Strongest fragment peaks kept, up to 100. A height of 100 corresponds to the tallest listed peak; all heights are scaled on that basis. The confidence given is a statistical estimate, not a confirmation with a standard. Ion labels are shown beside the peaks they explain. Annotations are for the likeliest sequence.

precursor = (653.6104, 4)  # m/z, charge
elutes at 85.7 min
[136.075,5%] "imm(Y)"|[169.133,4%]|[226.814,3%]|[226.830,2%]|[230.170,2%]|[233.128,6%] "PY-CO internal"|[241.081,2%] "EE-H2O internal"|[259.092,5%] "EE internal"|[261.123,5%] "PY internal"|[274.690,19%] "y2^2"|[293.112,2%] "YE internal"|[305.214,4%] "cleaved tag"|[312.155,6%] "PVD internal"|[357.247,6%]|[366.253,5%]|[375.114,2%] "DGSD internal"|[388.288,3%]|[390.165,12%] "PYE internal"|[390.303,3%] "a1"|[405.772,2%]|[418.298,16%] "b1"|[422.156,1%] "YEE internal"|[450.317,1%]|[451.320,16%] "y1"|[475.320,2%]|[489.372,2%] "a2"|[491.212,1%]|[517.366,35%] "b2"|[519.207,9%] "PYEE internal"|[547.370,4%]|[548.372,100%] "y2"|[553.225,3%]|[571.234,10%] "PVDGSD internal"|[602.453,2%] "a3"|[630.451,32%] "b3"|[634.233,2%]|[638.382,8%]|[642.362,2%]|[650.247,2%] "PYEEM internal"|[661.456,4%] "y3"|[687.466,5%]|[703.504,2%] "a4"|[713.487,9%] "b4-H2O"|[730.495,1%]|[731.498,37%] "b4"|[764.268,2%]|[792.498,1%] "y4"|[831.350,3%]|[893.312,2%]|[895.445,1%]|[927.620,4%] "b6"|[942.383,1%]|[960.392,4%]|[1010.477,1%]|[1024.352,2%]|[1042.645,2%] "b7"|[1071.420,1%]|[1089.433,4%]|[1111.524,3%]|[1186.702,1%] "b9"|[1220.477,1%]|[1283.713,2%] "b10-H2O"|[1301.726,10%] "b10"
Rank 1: (tmtpro)-LVITPVDGSDPYEEMIPK(tmtpro)
Confidence: 99%
Chemical formula: C106[13C]14H193N21[15N]4O36S
Explained intensity: 82%
Neutral mass: 2610.412 Da
Residues the ladder does not order: P5-V6, G8-S9, P11-E14
Probably mixed in: (tmtpro)-LGYPITDDLDIYTR, charge 3, m/z 653.68; its peaks: b2 475.32, b3 638.38, y7 895.45, y8 1010.48, y9 1111.52

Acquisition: enzyme=trypsin. Measurements were performed with Orbitrap Fusion Lumos as the instrument.